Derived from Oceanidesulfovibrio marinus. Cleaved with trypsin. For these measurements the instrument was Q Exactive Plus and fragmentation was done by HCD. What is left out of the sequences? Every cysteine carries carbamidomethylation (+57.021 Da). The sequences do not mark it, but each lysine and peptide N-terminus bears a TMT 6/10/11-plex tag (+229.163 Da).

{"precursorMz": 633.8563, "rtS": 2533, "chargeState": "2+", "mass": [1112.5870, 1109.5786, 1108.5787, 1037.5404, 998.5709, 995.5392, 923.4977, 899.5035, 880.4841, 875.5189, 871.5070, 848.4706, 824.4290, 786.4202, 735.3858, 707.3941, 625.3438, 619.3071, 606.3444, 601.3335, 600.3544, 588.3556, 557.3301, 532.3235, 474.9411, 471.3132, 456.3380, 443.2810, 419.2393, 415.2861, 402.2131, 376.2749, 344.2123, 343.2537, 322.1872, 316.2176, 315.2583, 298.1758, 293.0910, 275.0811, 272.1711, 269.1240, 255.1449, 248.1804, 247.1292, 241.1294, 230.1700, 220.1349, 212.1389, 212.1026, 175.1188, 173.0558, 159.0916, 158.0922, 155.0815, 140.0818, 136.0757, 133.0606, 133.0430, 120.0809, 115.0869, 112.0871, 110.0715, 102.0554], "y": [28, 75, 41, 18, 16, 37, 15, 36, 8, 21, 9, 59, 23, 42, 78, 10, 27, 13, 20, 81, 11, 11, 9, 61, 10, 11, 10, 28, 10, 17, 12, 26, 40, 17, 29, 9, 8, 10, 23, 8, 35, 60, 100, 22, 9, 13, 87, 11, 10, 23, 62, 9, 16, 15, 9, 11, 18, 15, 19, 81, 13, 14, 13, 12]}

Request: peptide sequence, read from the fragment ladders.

The precursor at m/z 633.8563 with charge 2+ has a neutral mass of 1265.698 Da.

y-ion ladder, read starting at the C-terminus, from H2O plus a proton (19.018):
y1 175.1188: +156.1010 = R
y2 272.1711: +97.0523 = P
y3 419.2393: +147.0682 = F
y4 532.3235: +113.0842 = L/I
y6 824.4290: +292.1055 = maybe E + Y; order not shown
y7 923.4977: +99.0687 = V
Between the last y ion and the whole peptide (MH+): 343.21 = N with the terminal +229.16

Beginning at a proton (1.007), read the b ions from the N-terminus:
b1 344.2123: +343.2050 = N with the terminal +229.16
b2 443.2810: +99.0687 = V
b3 606.3444: +163.0634 = Y
b4 735.3858: +129.0414 = E
b5 848.4706: +113.0848 = L/I
b6 995.5392: +147.0686 = F
Gap from the last b ion to MH+ - H2O: 253.16 = maybe P + R; order not shown

The peptide comes out as NVYELFPR, calculated mass 1265.697 Da. The masses do not tell L from I, so that choice is not read from the ladders.

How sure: almost certain, 99%
Peak assignments: {"102.06": "Imm-E", "112.09": "Imm-R-17", "120.08": "Imm-F", "136.08": "Imm-Y", "158.09": "y1-17", "175.12": "y1", "230.17": "whole tag", "255.14": "y2-17", "272.17": "y2", "316.22": "a1", "344.21": "b1", "402.21": "y3-17", "415.29": "a2", "419.24": "y3", "443.28": "b2", "532.32": "y4", "606.34": "b3", "625.34": "p-17^2+", "707.39": "a4", "735.39": "b4", "824.43": "y6", "848.47": "b5", "923.50": "y7", "995.54": "b6"}